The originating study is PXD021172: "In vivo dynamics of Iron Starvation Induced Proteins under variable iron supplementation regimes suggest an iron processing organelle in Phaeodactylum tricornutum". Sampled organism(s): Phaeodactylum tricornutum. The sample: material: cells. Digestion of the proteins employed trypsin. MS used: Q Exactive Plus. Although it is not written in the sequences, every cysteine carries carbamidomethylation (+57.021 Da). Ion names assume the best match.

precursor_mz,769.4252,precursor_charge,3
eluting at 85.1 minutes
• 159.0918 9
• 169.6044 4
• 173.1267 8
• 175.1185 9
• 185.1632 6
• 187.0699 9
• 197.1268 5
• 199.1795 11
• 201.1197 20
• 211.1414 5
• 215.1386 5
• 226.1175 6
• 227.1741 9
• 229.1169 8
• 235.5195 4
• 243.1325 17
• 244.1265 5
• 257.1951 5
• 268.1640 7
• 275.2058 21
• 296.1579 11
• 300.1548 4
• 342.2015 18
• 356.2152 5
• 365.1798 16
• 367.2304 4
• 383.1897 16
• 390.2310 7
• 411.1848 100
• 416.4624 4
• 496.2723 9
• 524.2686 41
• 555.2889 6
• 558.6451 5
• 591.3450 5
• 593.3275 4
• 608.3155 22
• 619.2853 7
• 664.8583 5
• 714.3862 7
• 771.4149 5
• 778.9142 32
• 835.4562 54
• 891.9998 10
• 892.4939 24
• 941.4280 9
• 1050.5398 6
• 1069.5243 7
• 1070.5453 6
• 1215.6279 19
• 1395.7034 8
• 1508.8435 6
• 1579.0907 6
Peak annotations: 275.2058 = y2 | 390.2310 = y3 | 1215.6279 = y10 | 608.3155 = y10 2+ | 664.8583 = y11 2+ | 714.3862 = y12 2+ | 778.9142 = y13 2+ | 835.4562 = y14 2+ | 891.9998 = y15 2+ | 296.1579 = b3 | 411.1848 = b4 | 524.2686 = b5 | 257.1951 = y2-H2O | 244.1265 = y4-H2O 2+ | 892.4939 = b16-H2O 2+ | 197.1268 = a2 | 268.1640 = a3 | 383.1897 = a4 | 496.2723 = a5 | 187.0699 = internal-AD | 199.1795 = internal-LI-CO | 211.1414 = internal-LP | 215.1386 = internal-IE-CO | 227.1741 = internal-LI | 229.1169 = internal-DL | 243.1325 = internal-IE | 300.1548 = internal-LAD | 342.2015 = internal-DLI | 356.2152 = internal-IIE
Leading candidate: [Gln->pyro-Glu]-QLADLIIEVLPTRLDQDDKK, 99%
Mods: cyclisation to pyroglutamate on the N-terminus; Elemental formula: C102H172N26O34; Calculated mass: 2305.2529 Da; Error: +0.4 ppm; Intensity explained: 74%; Backbone bonds with an ion: 10 of 19; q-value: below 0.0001; Source protein: Phosphoribulokinase (Prk, B5Y5F0); Location: 237-256; Taxon: Phaeodactylum tricornutum; Residues the ladder does not order: Q1-A3, P11-D17